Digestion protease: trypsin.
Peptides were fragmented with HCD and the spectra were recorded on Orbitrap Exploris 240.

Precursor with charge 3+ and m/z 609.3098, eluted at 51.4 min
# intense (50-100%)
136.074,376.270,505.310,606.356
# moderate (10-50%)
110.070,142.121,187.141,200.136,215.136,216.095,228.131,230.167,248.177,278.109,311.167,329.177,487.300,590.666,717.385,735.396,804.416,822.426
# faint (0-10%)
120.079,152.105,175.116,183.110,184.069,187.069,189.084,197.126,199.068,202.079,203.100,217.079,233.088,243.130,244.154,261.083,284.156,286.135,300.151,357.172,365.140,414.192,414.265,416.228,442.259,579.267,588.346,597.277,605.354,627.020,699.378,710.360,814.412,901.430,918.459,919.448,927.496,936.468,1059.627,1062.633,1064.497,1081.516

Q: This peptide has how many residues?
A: 14 residues long.

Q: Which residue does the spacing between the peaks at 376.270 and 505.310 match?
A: gap=129.040; residue=glutamate (E); residue mass=129.043

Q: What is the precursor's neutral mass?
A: Multiplying (m/z − 1.00728) by 3 gives a neutral mass of 1824.908 Da.

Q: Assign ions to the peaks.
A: y1 376.270, y2 505.310, y3 606.356, y4 735.396, y5 822.426, y6 936.468, b2 215.136, b3 329.177, b4 442.259, y2-H2O 487.300, y2-H2O++ 244.154, y3-H2O 588.346, y4-H2O 717.385, y5-H2O 804.416, y6-H2O 918.459, y6-NH3 919.448, y7-H2O 1081.516, b2-H2O 197.126, b3-H2O 311.167, b7-NH3 710.360, a2 187.141, a4 414.265, internal NS-H2O 184.069, internal EG 187.069, internal SE-CO 189.084, internal SE-H2O 199.068, internal NL-CO 200.136, internal NS 202.079, internal TN 216.095, internal SE 217.079, internal NL 228.131, internal LE 243.130, internal YN 278.109, internal EGV 286.135, internal LEG 300.151, internal NLE 357.172, internal YNS 365.140, internal NLEG 414.192, imm Y 136.074, whole tag 230.167

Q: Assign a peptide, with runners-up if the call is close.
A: LTNLEGVYNSETEK[+229.1629]
Probability correct: 0.99